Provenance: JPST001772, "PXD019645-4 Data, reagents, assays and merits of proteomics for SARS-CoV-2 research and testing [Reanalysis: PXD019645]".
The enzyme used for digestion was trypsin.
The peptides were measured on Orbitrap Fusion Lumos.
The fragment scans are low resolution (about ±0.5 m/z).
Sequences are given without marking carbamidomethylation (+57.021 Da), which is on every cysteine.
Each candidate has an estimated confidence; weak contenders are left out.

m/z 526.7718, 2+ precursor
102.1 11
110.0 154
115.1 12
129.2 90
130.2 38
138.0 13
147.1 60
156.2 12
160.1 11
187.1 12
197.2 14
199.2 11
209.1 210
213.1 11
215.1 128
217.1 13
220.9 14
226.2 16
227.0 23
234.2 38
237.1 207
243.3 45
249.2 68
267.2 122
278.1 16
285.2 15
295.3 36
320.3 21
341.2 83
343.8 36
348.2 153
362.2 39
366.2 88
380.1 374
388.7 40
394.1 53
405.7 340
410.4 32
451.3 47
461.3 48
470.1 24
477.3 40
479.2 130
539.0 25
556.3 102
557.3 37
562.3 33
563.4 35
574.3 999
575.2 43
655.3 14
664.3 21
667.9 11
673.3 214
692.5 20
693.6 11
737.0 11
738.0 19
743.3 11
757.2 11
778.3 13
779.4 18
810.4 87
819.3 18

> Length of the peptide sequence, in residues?
9 residues long.

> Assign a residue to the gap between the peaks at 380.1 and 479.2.
The difference is 99.1, which corresponds to valine (V), residue mass 99.1.

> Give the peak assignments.
110.0 → imm(H)
129.2 → y1-18
147.1 → y1
215.1 → a2
234.2 → y2
348.2 → y3
362.2 → b3-18
380.1 → b3
405.7 → y7^2
477.3 → y4
479.2 → b4
556.3 → y5-18
574.3 → y5
575.2 → y5 isotope
673.3 → y6
810.4 → y7

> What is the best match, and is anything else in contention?
IEHVPENSK [secure]